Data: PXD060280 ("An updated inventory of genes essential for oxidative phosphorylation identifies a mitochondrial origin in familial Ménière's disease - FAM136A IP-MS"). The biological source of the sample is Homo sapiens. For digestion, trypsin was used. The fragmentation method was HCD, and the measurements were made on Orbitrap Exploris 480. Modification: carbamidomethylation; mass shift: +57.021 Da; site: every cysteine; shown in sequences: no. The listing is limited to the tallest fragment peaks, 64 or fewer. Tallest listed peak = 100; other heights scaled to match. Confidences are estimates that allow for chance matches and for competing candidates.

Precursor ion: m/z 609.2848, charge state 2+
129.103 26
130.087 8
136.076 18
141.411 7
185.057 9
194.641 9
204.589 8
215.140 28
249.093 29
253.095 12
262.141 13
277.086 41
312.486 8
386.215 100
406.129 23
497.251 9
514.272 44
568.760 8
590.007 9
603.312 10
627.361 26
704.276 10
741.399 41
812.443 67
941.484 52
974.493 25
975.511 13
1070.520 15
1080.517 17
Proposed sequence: M(+15.99)EEANIQPNR
Match confidence: secure, 99%
Chemical formula: C48H80N16O19S
Monoisotopic mass: 1216.5506 Da
Precursor mass error: +3.6 ppm
Matched intensity: 65%
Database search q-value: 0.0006
Observed mass: 1216.555 Da
Interpreted peaks: y(3)+ (386.215), y(7)+ (812.443), y(8)+ (941.484), y(4)+ (514.272), b(2)+ (277.086), y(6)+ (741.399), a(2)+ (249.093), y(5)+ (627.361), b(3)+ (406.129), y(9)+ (1070.520), y(4)-NH3+ (497.251)